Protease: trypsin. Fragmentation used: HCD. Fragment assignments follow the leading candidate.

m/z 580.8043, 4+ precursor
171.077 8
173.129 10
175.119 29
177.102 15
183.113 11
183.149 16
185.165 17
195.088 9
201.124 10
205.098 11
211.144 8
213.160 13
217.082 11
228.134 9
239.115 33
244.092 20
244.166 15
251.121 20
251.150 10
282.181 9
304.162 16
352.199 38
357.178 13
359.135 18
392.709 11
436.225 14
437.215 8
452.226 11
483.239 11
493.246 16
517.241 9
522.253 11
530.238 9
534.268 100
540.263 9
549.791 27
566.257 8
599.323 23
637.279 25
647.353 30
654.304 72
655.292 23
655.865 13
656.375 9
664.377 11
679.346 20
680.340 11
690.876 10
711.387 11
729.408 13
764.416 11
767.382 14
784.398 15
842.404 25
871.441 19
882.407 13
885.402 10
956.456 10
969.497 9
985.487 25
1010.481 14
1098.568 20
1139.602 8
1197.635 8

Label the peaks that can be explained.
y4 (534.27); b6 (654.30); b3 (352.20); b2 (239.12); y5 (647.35); y1 (175.12); y9++ (549.79); b6-NH3 (637.28); y8 (985.49); y10++ (599.32); y9 (1098.57); DQ internal (244.09); y7 (871.44); LV-CO internal (185.17); y8++ (493.25); LP-CO internal (183.15); b7 (767.38); b9 (1010.48); y7++ (436.23); IDQ internal (357.18); LV internal (213.16); y11++ (655.87); y12-NH3++ (711.39); b5-H2O (522.25); b4 (483.24); LNSH internal (452.23); y6++ (392.71); HL internal (251.15); NI internal (228.13); b5 (540.26); y4-NH3 (517.24); y10 (1197.64); y3 (437.22); LP internal (211.14)

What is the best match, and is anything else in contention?
THLMGNIDQLVLNSHLPFDR
Certainty: 99%

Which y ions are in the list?
y1, y3, y4, y5, y6, y7, y8, y9, y10 and y11.

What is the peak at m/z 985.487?
The ion y8 gives the peak at m/z 985.487; it corresponds to the last 8 residues (NSHLPFDR), charge 1+.

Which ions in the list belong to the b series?
b2, b3, b4, b5, b6, b7 and b9.

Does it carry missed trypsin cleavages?
Count: 0.